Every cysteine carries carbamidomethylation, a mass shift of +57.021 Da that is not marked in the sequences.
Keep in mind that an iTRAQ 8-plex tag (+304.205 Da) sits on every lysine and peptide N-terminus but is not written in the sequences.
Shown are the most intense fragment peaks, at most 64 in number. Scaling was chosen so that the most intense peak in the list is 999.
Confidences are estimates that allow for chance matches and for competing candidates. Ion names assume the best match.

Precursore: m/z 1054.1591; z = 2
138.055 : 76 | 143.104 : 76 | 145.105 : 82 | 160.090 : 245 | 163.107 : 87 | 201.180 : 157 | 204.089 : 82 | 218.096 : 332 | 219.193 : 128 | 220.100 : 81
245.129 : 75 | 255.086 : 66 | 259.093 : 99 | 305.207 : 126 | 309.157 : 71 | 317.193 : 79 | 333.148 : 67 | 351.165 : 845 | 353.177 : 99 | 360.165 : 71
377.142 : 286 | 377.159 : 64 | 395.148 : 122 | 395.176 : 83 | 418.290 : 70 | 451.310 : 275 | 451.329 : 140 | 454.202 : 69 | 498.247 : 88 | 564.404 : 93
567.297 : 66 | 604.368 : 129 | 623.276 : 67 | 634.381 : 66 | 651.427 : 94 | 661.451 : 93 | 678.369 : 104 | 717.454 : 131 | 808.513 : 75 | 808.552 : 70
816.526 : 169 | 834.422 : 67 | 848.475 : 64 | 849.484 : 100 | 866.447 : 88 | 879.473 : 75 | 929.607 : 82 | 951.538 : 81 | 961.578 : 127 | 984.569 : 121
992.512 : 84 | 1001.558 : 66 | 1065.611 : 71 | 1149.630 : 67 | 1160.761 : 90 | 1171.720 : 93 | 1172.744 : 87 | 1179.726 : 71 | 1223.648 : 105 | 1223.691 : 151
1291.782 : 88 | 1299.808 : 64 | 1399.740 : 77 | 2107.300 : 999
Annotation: 451.310: y1 +K | 564.404: y2 +I | 808.513: y4 +PF | 1065.611: y6 +EQ | 1291.782: y8 +LL | 418.290: b1 +L | 604.368: b3 +GE | 717.454: b4 +L | 816.526: b5 +V | 929.607: b6 +L | 1171.720: b8 +LE | 1299.808: b9 +Q | 2107.300: precursor
Suggested sequence: LGELVLLEQPFIK (almost certain, 99%)
Mods: only the fixed ones
Monoisotopic mass: 2106.2914 Da
Mass error: +5.8 ppm
Share of listed intensity explained: 28%
Taxon: Arachis hypogaea
Observed mass: 2106.304 Da
Order not fixed by the main ion series: G2-E3, P10-F11

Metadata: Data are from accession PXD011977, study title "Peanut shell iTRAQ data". The sample analysed here came from Arachis hypogaea. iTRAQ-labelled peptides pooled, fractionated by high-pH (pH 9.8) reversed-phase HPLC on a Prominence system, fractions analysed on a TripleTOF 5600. Recorded for this sample: run type: fraction series; material: shell; extract: high-pH reversed-phase peptide fraction; itraq channels: mixed treatment conditions. The digest was prepared with trypsin. Data acquired on TripleTOF 5600.